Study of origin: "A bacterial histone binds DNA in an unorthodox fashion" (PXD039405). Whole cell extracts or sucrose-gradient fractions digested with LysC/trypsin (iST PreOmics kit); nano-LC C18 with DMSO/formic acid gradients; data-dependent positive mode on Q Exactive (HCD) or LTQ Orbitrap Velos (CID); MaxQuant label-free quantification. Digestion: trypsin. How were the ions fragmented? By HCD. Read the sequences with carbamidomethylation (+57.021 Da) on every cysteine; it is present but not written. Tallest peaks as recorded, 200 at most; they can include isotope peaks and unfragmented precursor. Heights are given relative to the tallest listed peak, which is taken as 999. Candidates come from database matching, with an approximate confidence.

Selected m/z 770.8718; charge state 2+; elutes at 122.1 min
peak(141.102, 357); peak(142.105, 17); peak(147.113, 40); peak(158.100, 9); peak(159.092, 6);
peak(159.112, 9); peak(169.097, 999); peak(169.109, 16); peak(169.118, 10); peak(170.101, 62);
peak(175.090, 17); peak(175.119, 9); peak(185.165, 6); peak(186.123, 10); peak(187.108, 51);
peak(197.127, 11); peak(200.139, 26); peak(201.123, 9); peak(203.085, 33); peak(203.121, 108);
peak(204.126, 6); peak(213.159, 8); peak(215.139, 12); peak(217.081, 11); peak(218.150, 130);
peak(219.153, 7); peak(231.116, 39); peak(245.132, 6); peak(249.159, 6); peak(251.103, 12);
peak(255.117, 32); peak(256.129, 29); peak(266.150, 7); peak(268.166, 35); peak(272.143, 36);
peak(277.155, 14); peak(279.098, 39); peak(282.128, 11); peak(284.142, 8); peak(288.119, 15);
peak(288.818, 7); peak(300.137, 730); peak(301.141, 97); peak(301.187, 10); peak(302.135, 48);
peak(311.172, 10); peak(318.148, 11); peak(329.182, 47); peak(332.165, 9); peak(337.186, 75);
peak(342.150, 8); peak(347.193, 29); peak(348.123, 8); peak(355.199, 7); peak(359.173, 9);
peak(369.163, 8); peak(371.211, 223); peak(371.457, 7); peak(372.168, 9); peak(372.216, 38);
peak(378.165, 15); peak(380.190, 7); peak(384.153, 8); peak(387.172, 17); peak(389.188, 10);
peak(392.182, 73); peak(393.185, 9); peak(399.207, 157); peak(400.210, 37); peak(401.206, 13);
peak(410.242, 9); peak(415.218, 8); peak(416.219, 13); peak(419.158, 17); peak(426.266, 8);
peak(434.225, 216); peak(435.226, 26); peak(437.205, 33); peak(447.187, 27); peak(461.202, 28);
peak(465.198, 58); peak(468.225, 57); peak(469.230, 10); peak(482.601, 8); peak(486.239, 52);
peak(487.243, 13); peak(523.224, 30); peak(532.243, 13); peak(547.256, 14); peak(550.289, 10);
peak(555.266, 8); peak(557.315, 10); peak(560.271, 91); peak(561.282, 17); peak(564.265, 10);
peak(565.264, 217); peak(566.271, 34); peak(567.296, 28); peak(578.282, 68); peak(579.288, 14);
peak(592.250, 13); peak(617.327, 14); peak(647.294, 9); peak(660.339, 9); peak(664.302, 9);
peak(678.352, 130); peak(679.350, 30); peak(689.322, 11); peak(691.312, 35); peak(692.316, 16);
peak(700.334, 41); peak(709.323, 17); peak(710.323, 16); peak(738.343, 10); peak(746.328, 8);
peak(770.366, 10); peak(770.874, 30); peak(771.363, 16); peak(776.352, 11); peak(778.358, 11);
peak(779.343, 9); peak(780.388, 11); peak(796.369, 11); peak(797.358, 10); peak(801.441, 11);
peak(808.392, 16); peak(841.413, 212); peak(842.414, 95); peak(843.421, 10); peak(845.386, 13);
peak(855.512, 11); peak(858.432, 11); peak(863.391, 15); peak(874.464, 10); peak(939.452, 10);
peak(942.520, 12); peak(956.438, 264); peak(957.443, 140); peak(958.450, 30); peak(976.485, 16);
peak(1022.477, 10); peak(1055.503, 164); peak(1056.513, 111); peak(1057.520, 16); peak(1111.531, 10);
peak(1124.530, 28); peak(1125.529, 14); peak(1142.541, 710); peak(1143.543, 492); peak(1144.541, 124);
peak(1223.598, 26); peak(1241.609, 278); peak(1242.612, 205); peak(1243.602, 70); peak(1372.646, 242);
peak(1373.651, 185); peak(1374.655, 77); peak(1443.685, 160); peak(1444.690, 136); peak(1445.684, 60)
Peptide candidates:
1. PAMVSVDYLMSEAK (prob. 99%)
Formula: C67H109N15O22S2
Monoisotopic mass: 1539.7313 Da
Error: -1.5 ppm
Bonds covered: 13 of 13
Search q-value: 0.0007
Source protein: Porin (B9G79_16030, A0A1Z3NC01)
Position in protein: 236-249
Protein's organism: Bdellovibrio bacteriovorus
Stretches of unproven order: none
What each peak is:
147.113,y1
218.150,y2
347.193,y3
434.225,y4
565.264,y5
678.352,y6
841.413,y7
956.438,y8
1055.503,y9
1142.541,y10
1241.609,y11
1372.646,y12
1443.685,y13
169.097,b2
300.137,b3
399.207,b4
486.239,b5
700.334,b7
863.391,b8
976.485,b9
200.139,y2-H2O
201.123,y2-NH3
329.182,y3-H2O
416.219,y4-H2O
547.256,y5-H2O
660.339,y6-H2O
1124.530,y10-H2O
1223.598,y11-H2O
282.128,b3-H2O
468.225,b5-H2O
567.296,b6-H2O
845.386,b8-H2O
141.102,a2
272.143,a3
371.211,a4
770.874,prec++
159.112,internal VS-CO
175.090,internal AM-CO
187.108,internal VS
203.085,internal AM
203.121,internal MV-CO
217.081,internal SE
231.116,internal MV
245.132,internal LM
249.159,internal YL-CO
251.103,internal DY-CO
277.155,internal YL
279.098,internal DY
288.119,internal SEA
302.135,internal SVD
318.148,internal MVS
332.165,internal LMS
348.123,internal MSE
378.165,internal VDY
389.188,internal AMVS
392.182,internal DYL
401.206,internal VSVD
419.158,internal MSEA
465.198,internal SVDY
523.224,internal DYLM
142.105,a2 isotope
170.101,b2 isotope
204.126,internal MV-CO isotope
219.153,y2 isotope
301.141,b3 isotope
372.216,a4 isotope
393.185,internal DYL isotope
400.210,b4 isotope
435.226,y4 isotope
469.230,b5-H2O isotope
487.243,b5 isotope
566.271,y5 isotope
679.350,y6 isotope
842.414,y7 isotope
843.421,y7 2nd isotope
957.443,y8 isotope
958.450,y8 2nd isotope
1056.513,y9 isotope
1057.520,y9 2nd isotope
1125.529,y10-H2O isotope
1143.543,y10 isotope
1144.541,y10 2nd isotope
1242.612,y11 isotope
1373.651,y12 isotope
1374.655,y12 2nd isotope
1444.690,y13 isotope
1445.684,y13 2nd isotope